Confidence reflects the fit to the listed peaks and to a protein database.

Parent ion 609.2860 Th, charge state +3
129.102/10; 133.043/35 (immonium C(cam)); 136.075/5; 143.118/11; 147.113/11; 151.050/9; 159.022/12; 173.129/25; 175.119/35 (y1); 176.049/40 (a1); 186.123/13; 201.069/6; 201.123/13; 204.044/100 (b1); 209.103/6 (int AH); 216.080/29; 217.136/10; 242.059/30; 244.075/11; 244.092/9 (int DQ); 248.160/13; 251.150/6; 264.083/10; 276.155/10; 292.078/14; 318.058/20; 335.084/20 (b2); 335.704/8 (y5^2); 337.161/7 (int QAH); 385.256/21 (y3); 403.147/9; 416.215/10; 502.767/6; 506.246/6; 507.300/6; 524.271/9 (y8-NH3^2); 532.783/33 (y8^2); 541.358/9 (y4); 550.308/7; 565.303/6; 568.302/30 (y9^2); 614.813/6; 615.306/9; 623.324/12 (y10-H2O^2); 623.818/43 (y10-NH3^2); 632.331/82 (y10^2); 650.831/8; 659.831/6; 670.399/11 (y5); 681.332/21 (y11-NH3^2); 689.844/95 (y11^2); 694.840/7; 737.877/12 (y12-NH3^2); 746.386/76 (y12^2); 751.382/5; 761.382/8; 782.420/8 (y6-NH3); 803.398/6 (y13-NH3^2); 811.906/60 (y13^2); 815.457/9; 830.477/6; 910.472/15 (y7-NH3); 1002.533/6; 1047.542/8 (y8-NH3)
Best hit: (carb)-C(cam)MIDQAHQEERPIR (confidence 99%)
Modified residues: carbamylation on the N-terminus and carbamidomethylation on C1 | Elemental formula: C73H120N26O25S2 | Theoretical neutral mass: 1824.8359 Da | Precursor error: +0.1 ppm | Share of listed intensity explained: 68% | Observed mass: 1824.836 Da | Residues the ladder does not order: H7-E9, P12-I13

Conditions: Sample from Homo sapiens. Recorded for this sample: clinical group: histologically normal; time: adult; material: monocytes; extract: basic reversed-phase peptide fractionation; method: basic reversed-phase fractionation, LTQ Orbitrap Elite; fraction: 27. The protease used was trypsin. These are HCD spectra.